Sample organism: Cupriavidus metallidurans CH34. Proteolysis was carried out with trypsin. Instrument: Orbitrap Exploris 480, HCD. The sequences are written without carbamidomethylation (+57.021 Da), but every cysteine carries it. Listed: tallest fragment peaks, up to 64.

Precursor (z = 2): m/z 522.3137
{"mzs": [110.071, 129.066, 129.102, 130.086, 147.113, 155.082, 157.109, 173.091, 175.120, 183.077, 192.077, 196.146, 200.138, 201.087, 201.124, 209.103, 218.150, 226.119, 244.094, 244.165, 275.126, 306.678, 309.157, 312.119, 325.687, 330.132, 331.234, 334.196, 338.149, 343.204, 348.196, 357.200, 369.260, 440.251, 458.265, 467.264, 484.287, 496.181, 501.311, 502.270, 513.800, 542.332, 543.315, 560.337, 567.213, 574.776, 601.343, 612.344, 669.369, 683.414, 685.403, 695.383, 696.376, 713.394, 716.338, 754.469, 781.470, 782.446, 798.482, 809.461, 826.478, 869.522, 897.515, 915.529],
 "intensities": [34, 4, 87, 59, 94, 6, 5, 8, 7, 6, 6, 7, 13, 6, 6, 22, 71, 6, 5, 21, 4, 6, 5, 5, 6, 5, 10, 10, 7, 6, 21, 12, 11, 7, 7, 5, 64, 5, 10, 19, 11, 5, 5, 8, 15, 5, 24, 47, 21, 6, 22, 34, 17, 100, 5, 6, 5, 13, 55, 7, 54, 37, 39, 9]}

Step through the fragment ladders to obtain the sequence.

The precursor at m/z 522.3137, charge 2+, has a neutral mass of 1042.613 Da.

y ions, from the C-terminus, starting at water plus a proton (19.018):
y1 147.113: +128.095 = K
y2 218.150: +71.037 = A
y3 331.234: +113.084 = L/I
y5 560.337: +229.103 = tentatively Q + T, order unknown
Difference between MH+ and the last y ion: 483.28 = an unassigned stretch

The b series goes from the N-terminus, and its starting value is a proton (1.007):
b? 369.260: +368.253 = an unassigned stretch
b? 484.287: +115.027 = D
b? 612.344: +128.057 = Q
b? 713.394: +101.050 = T
b? 826.478: +113.084 = L/I
b? 897.515: +71.037 = A
MH+ minus water minus the last b ion: 128.09 = K

From these steps alone: <368.253>DQTLAK. Leu and Ile weigh the same, so both are written L.

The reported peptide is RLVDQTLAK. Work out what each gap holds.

RLV weighs 368.254, for the gap of 368.253.
The peptide's calculated mass is 1042.613 Da.

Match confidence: high
Identified fragments:
b6	713.394
y1	147.113
y1-H2O	129.102
y2	218.150
b4	484.287
y1-NH3	130.086
a7	798.482
b7	826.478
b5	612.344
b8	897.515
a8	869.522
b6-H2O	695.383
a6	685.403
b6-H2O++	348.196
y2-H2O	200.138
b6++	357.200
prec-NH3++	513.800
b3	369.260
y3	331.234
y5	560.337
b8-H2O++	440.251
y2-NH3	201.124
b5++	306.678
DQ internal	244.094
y5-NH3	543.315
b4-NH3	467.264
y5-H2O	542.332